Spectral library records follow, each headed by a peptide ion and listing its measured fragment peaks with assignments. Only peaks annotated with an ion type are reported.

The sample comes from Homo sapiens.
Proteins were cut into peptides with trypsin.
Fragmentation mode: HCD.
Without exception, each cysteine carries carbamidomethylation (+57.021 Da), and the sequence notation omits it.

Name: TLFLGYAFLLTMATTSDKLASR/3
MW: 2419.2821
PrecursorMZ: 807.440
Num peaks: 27
120.081 871 immonium F
136.076 399 immonium Y
143.118 114 int. LG-CO
171.112 43 int. LG
175.119 246 y1
187.144 999 a2
197.128 38 b2-H2O
199.180 86 int. LL-CO
207.113 84 int. YA-CO
215.139 664 b2
219.113 91 int. AF
227.174 37 int. LL
233.165 292 int. LF-CO
235.108 86 int. YA
261.160 199 int. LF
292.129 130 int. GYA
318.181 83 int. FLG
362.207 157 b3
525.279 39 y10++
574.371 145 y5
776.423 91 y7
978.521 186 y9
1049.554 247 y10
1180.597 179 y11
1281.643 283 y12
1394.725 87 y13
1395.721 97 y13 iso1
Match confidence: good, 90%

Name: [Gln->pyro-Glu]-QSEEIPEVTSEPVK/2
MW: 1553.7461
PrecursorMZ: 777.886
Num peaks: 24
147.112 17 y1
181.060 12 b2-H2O
199.072 21 b2
227.102 65 int. PE
241.082 173 int. EE-H2O
259.093 193 int. EE
310.103 71 b3-H2O
326.171 30 int. PEV
328.115 168 b3
343.234 84 y3
427.217 27 int. PEVT
429.161 31 a4
439.146 75 b4-H2O
454.265 15 y4-H2O
457.158 395 b4
493.266 90 y9++
559.308 28 y5
570.239 17 b5
643.293 52 int. PEVTSE
660.357 96 y6
759.420 32 y7
888.457 22 y8
985.522 999 y9
1098.619 27 y10
Match confidence: firm, 99%

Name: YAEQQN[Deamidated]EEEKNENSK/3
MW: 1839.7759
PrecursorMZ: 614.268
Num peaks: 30
102.056 39 immonium E
129.103 111 y1-H2O
136.076 999 immonium Y
147.113 51 y1
201.087 55 int. AE
207.113 800 a2
234.145 52 y2
235.107 464 b2
240.098 271 int. EQ-H2O
258.107 65 int. EQ
364.150 62 b3
553.748 142 y9++
591.271 41 y5
602.743 35 y10-NH3++
608.590 52 p-NH3+++
611.267 297 y10++
666.286 106 y11-H2O++
666.781 252 y11-NH3++
675.297 154 y11++
730.318 162 y12-H2O++
730.811 340 y12-NH3++
739.323 51 y12++
794.841 287 y13-H2O++
803.847 463 y13++
804.344 507 y13++ iso1
830.862 48 y14-NH3++
839.366 413 y14++
977.451 49 y8
1106.493 115 y9
1221.510 138 y10
Match confidence: firm, 99%

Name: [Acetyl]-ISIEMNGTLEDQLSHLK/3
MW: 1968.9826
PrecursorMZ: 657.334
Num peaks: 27
110.071 242 immonium H
129.102 187 y1-H2O
130.087 176 y1-NH3
147.113 474 y1
215.139 342 a2
225.098 144 int. SH
243.134 384 b2
251.150 311 int. HL
260.197 377 y2
338.183 317 int. LSH
397.256 432 y3
484.287 764 y4
597.371 390 y5
598.287 139 b5-H2O
616.304 437 b5
707.423 191 y6-H2O
708.402 353 y6-NH3
725.433 383 y6
730.350 163 b6
787.362 314 b7
840.456 973 y7
870.408 146 b8-H2O
951.494 305 y8-H2O
969.499 999 y8
1082.585 688 y9
1183.633 260 y10
1240.645 259 y11
Match confidence: firm, 99%